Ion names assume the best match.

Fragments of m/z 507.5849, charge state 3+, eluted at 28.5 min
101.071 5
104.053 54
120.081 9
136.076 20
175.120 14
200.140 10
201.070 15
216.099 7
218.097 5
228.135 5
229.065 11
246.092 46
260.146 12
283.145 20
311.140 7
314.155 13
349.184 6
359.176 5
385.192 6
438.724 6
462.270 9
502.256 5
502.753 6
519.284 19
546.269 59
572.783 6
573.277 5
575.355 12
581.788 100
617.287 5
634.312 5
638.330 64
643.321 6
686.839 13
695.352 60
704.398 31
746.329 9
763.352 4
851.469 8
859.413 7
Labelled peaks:
101.071,immonium Q
104.053,immonium M
175.120,y1
200.140,NI-CO internal
216.099,SQ internal
218.097,a2
228.135,NI internal
229.065,b2-NH3
246.092,b2
260.146,y4²⁺
359.176,b3
438.724,y7²⁺
502.256,y4-NH3
502.753,y8²⁺
519.284,y4
546.269,y9²⁺
572.783,y10-H2O²⁺
573.277,y10-NH3²⁺
581.788,y10²⁺
617.287,y5-NH3
634.312,y5
638.330,y11²⁺
686.839,y12-NH3²⁺
695.352,y12²⁺
746.329,y6-NH3
763.352,y6
859.413,y7-NH3
Rank 1: MNIASQIEDMGRR
Probability correct: 0.99
Alternatives: nothing close
Formula: C60H105N21O21S2 | Intensity explained: 77% | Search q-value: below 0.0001 | From protein: Gamma-glutamyl phosphate reductase (proA, Q72AN9) | Protein's organism: Nitratidesulfovibrio vulgaris | Order not shown by the fragments: M10-R12
Probable second peptide in the scan: YFELISSR (2+, m/z 507.77): b2 311.140, y3 349.184, y4 462.270, y5 575.355, y6 704.398, y7 851.469

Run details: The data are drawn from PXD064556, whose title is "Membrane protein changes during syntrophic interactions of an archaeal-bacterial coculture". Species in the dataset: Nitratidesulfovibrio vulgaris str. Hildenborough and Methanococcus maripaludis S2. Sample details: material: whole cells; medium: CCMA medium, anaerobic, 37 °C; time: stationary phase. The protease here was trypsin. The fragmentation method was HCD, and the measurements were made on Orbitrap Exploris 480.